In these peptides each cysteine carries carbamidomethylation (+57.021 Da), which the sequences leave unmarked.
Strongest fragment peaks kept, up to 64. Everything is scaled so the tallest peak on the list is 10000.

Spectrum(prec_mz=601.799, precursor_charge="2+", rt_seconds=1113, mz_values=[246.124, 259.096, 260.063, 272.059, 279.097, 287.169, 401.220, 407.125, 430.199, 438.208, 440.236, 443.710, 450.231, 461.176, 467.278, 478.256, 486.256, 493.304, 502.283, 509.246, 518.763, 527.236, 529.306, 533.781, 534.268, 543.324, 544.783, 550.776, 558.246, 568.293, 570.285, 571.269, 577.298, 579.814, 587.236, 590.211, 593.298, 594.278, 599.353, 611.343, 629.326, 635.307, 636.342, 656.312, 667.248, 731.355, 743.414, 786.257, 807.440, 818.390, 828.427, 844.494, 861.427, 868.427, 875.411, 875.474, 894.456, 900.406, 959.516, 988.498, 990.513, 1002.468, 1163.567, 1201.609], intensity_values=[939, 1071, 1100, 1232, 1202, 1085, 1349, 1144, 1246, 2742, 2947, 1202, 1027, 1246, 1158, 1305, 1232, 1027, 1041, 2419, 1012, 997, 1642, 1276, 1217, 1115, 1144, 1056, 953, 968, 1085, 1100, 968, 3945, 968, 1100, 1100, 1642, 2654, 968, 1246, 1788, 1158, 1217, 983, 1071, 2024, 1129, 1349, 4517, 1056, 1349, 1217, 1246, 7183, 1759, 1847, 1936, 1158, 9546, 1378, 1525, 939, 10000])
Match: DVLGSYQHGAR (99%)
Mods: none
Formula: C51H79N17O17
Calculated mass: 1201.5840 Da
Cleavages seen: 7 of 10
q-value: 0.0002
Observed mass: 1201.583 Da
Cleavage: one end was not made by the enzyme
Fragment ions: 438.208 = y8²⁺, 440.236 = y4, 568.293 = y5, 635.307 = b6, 731.355 = y6, 818.390 = y7, 875.411 = y8, 900.406 = b8, 988.498 = y9

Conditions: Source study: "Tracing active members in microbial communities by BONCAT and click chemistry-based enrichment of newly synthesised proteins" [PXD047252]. The study covers Saccharomyces cerevisiae and Escherichia coli str. K-12 substr. W3110. The sample: extract: newly synthesised protein eluate (amino acid-blocked streptavidin beads). The peptides result from digestion with trypsin. The instrument in this experiment was Bruker Daltonics timsTOF series.